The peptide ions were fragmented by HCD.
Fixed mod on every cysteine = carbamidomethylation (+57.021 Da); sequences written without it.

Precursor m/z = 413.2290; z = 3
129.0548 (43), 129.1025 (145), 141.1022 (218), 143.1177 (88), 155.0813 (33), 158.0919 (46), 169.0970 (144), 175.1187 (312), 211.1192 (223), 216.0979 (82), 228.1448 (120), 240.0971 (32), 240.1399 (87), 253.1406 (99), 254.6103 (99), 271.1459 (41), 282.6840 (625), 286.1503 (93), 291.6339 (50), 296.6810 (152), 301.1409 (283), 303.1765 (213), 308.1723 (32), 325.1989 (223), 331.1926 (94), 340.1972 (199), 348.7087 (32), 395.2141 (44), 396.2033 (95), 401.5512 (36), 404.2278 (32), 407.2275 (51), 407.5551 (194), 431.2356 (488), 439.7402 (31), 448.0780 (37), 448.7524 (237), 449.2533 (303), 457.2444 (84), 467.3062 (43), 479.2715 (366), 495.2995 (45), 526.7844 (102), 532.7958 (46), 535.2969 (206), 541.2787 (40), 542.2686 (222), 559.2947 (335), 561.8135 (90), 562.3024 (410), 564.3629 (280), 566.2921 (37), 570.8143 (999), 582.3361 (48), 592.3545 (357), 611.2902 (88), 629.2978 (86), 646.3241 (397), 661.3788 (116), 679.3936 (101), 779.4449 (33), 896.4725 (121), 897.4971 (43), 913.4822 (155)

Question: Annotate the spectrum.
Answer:
175.1187,y1 +R
303.1765,y2 +Q
431.2356,y3 +Q
559.2947,y4 +Q
646.3241,y5 +S
913.4822,y8 +PGL
457.2444,y8^2
535.2969,y9^2 +R
570.8143,y10^2 +A
169.0970,b2 +PA
325.1989,b3 +R
479.2715,b5 +PG
240.1399,b5^2
592.3545,b6 +L
296.6810,b6^2
679.3936,b7 +S
340.1972,b7^2
404.2278,b8^2 +Q
158.0919,y1-NH3
286.1503,y2-NH3
542.2686,y4-NH3
629.2978,y5-NH3
526.7844,y9-NH3^2
561.8135,y10-H2O^2
562.3024,y10-NH3^2
308.1723,b3-NH3
661.3788,b7-H2O
331.1926,b7-H2O^2
141.1022,a2
564.3629,a6
407.2275,prec-H2O^3
407.5551,prec-NH3^3
155.0813,int(PG)
216.0979,int(SQ)
228.1448,int(AR)

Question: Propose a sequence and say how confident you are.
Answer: PARPGLSQQQR
Probability correct: 0.99

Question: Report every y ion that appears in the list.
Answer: y1, y2, y3, y4, y5, y8, y9 and y10.

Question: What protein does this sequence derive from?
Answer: Histone acetyltransferase KAT2A (KAT2A, Q92830), residues 76 to 86.